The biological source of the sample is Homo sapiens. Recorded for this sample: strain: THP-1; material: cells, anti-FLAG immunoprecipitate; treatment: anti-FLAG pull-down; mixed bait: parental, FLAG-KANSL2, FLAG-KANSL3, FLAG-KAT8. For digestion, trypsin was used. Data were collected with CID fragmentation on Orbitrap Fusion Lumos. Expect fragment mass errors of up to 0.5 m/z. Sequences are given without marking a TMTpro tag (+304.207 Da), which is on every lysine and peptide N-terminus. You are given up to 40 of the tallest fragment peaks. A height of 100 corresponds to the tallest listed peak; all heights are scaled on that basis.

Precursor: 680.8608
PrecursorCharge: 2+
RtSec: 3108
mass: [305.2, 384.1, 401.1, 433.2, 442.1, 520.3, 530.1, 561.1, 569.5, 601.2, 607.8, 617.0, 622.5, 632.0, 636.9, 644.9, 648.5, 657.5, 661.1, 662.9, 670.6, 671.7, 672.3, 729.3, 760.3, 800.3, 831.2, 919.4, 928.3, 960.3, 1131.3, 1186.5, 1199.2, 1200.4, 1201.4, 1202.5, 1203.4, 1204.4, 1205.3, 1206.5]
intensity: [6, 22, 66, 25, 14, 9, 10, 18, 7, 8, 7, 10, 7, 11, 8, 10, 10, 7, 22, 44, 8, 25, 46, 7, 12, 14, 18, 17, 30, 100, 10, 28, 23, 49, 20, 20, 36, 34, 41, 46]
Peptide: QQAQAEPER
Match confidence: 99%
Not ruled out: -
Intensity explained: 44%
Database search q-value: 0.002
Residues whose order the peaks leave open: P7-E8
Ions assigned:
- y3, 401.1
- y4, 530.1
- y5, 601.2
- y6, 729.3
- y7, 800.3
- y8, 928.3
- b1, 433.2
- b2, 561.1
- b3, 632.0
- b4, 760.3
- b5, 831.2
- b6, 960.3
- b8, 1186.5
- y3-NH3, 384.1
- parent-H2O^2, 671.7